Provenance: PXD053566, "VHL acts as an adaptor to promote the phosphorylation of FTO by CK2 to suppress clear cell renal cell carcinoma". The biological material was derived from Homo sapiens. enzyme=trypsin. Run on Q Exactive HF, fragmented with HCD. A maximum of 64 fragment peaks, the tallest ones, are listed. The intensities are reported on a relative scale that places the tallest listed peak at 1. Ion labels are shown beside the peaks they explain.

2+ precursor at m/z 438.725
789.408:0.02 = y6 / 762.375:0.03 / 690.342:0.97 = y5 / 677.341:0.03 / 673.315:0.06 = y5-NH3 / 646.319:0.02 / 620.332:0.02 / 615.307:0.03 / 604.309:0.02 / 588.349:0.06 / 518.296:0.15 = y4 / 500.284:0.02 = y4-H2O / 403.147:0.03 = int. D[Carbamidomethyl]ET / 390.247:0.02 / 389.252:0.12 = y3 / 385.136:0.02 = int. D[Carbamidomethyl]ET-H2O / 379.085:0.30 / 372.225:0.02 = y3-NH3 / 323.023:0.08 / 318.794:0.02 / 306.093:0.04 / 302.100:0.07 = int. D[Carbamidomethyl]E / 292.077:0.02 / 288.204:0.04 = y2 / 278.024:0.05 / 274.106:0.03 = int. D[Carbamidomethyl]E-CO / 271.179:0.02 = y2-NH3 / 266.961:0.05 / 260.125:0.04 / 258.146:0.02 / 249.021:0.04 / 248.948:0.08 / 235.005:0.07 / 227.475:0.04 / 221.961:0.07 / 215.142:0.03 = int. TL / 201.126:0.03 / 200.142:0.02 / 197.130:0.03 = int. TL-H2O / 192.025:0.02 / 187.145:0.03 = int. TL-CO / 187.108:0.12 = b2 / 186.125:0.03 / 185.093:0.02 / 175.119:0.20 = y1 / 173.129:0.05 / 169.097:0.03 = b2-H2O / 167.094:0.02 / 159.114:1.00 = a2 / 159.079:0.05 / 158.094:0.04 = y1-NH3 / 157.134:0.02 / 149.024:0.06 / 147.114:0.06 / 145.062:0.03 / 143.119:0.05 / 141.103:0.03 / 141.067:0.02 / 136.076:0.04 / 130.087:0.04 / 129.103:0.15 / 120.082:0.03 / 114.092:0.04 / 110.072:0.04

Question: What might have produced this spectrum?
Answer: SVD[Carbamidomethyl]ETLR
Confidence: strong, 90%

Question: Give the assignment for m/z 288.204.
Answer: The ion y2 accounts for m/z 288.204: the last 2 residues (LR), charge 1+.

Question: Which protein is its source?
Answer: Peroxiredoxin-1 (PRDX1, Q06830), residues 152 to 158; number of other genes with the same peptide: 1.

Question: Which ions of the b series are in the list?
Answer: b2.

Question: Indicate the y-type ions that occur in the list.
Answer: y1, y2, y3, y4, y5 and y6.